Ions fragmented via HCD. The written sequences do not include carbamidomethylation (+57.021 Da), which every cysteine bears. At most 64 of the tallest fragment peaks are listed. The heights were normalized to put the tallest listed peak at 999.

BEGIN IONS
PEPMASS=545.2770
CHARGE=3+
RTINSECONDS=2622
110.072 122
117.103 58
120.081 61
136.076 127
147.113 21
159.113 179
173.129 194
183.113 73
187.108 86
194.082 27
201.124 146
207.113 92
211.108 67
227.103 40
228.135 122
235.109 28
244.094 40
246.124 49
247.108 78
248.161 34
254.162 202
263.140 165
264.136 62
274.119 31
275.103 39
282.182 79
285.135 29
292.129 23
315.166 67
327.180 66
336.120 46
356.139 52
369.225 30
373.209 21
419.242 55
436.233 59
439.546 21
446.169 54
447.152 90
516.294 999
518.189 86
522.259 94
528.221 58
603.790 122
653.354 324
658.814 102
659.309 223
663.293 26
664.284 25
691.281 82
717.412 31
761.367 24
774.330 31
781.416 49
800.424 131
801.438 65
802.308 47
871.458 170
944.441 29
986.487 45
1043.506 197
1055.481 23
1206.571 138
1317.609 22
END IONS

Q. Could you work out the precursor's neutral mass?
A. 1632.809 Da, found by subtracting 1.00728 from the m/z and multiplying the difference by 3.

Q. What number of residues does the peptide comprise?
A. 14 residues.

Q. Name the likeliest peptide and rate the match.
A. ISVQYGDAFHPRPF
Estimated probability: 0.99

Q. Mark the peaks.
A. 110.072 H immonium; 120.081 F immonium; 136.076 Y immonium; 159.113 internal SV-CO; 173.129 a(2); 183.113 b(2)-H2O; 187.108 internal SV; 201.124 b(2); 228.135 internal VQ; 244.094 internal GDA; 254.162 internal PR; 263.140 y(2); 264.136 internal QY-CO; 282.182 b(3)-H2O; 285.135 internal FH; 292.129 internal QY; 315.166 internal SVQ; 327.180 y(5)++; 336.120 internal YGD; 419.242 y(3); 436.233 y(7)++; 516.294 y(4); 522.259 y(9)++; 603.790 y(10)++; 653.354 y(5); 658.814 y(11)-H2O++; 659.309 y(11)-NH3++; 800.424 y(6); 871.458 y(7); 986.487 y(8); 1043.506 y(9); 1206.571 y(10); 1317.609 y(11)-NH3